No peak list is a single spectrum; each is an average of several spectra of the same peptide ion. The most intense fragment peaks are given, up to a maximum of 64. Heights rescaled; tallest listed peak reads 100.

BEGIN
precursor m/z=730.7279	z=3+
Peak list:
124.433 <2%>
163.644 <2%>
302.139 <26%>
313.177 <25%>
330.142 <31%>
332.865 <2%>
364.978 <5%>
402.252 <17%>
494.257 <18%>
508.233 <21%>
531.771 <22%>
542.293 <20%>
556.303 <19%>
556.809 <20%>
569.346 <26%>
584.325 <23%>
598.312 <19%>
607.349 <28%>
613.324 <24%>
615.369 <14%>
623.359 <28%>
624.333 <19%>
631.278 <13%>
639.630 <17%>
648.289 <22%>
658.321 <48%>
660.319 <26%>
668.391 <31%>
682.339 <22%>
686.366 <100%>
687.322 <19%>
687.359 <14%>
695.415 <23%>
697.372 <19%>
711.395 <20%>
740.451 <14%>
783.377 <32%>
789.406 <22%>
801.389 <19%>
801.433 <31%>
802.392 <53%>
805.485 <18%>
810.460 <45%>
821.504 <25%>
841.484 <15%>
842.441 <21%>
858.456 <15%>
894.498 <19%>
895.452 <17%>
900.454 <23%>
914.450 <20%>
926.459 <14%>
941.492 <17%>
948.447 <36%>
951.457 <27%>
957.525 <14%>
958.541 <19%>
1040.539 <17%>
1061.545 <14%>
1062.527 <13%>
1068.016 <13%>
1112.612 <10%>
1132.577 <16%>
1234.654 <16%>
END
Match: VVAIVDAAAFTALFDPDLVDK
Est. probability: 90%
Elemental formula: C102H160N22O31 | Bond coverage: 8 of 20
Peak annotations: y6 (686.366); y7 (801.389); y8 (948.447); y9 (1061.545); y10 (1132.577); b7 (668.391); b9 (810.460); b10 (957.525); y7-H2O (783.377); y12-NH3^2 (682.339); y17-H2O^2 (895.452); y6+i (687.359)

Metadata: Taxonomy: Zea mays. The method of fragmentation was CID.